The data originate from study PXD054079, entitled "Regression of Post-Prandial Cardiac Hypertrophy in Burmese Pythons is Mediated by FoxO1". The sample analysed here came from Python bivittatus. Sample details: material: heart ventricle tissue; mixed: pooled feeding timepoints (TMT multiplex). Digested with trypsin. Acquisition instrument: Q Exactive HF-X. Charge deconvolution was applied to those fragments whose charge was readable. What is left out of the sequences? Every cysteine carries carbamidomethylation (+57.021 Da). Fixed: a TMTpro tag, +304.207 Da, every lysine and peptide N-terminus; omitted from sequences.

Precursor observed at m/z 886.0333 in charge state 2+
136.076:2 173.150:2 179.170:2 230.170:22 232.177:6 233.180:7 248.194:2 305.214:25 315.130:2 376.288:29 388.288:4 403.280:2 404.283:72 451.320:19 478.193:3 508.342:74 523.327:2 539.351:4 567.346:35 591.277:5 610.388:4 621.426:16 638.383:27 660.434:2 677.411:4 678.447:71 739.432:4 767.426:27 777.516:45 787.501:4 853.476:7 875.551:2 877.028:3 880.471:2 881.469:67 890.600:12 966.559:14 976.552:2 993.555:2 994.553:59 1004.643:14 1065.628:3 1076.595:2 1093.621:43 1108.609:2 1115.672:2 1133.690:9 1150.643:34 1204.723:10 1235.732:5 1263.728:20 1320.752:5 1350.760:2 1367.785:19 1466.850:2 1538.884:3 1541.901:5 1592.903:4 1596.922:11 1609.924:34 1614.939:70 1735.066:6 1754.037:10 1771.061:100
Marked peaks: y1 +K = 451.320, y2 +G = 508.342, y3 +I = 621.426, y4 +G = 678.447, y5 +V = 777.516, y6 +I = 890.600, y7 +N = 1004.643, y8 +E = 1133.690, y9 +A = 1204.723, y10 +Y = 1367.785, b1 +V = 404.283, b2 +Y = 567.346, b3 +A = 638.383, b4 +E = 767.426, b5 +N = 881.469, b6 +I = 994.553, b7 +V = 1093.621, b8 +G = 1150.643, b9 +I = 1263.728, b10 +G = 1320.752, y4-H2O = 660.434, y8-H2O = 1115.672, y10-NH3 = 1350.760, b7-NH3 = 1076.595, a1 = 376.288, a2 = 539.351, a3 = 610.388, a4 = 739.432, a5 = 853.476, a6 = 966.559, a7 = 1065.628, a9 = 1235.732, prec-H2O 2+ = 877.028, prec = 1771.061, AEN internal = 315.130, YAEN internal = 478.193, Imm-Y = 136.076, intact tag = 305.214
Putative IDs:
  VYAENIVGIGK, 0.99
Mass error: -0.9 ppm
Bonds covered: 10 of 10
Protein: Titin (TTN, A0A9F5I8Y1)
Organism: Python bivittatus